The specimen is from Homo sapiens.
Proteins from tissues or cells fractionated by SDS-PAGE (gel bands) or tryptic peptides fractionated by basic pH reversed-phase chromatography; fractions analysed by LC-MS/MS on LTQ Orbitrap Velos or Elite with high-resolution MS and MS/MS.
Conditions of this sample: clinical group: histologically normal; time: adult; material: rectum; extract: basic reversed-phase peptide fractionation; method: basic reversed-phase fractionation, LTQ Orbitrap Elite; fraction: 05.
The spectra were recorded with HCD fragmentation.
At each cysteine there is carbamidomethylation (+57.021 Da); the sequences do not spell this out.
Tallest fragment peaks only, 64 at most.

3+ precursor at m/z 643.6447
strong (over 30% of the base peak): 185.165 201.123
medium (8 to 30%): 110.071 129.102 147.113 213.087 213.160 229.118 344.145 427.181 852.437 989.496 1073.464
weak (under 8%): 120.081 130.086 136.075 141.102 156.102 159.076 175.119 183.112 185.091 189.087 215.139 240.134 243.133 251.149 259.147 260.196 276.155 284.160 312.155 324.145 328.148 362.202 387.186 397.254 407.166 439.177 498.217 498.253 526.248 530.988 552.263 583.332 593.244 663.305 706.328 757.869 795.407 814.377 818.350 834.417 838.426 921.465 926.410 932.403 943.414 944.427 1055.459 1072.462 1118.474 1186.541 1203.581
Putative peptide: DIN[Deamidated]APDVDVHGPDWHLK [99%]
PTMs: deamidation on N3
Molecular formula: C86H125N23O28
Explained intensity: 57%
Organism: Homo sapiens
Order not fixed by the main ion series: D1-I2, P5-V7, D8-V9, P12-D13
Ion assignments:
  110.071 imm H
  129.102 y1-H2O
  130.086 y1-NH3
  147.113 y1
  185.091 int. PD-CO
  201.123 a2
  213.087 int. PD
  229.118 b2
  251.149 int. HL
  260.196 y2
  312.155 int. PDV
  324.145 int. WH
  344.145 b3
  397.254 y3
  407.166 int. HGPD
  427.181 int. PDVD
  526.248 int. PDVDV
  583.332 y4
  663.305 int. PDVDVH
  757.869 y13(2+)
  795.407 y6
  834.417 y7-H2O
  852.437 y7
  989.496 y8
  1203.581 y10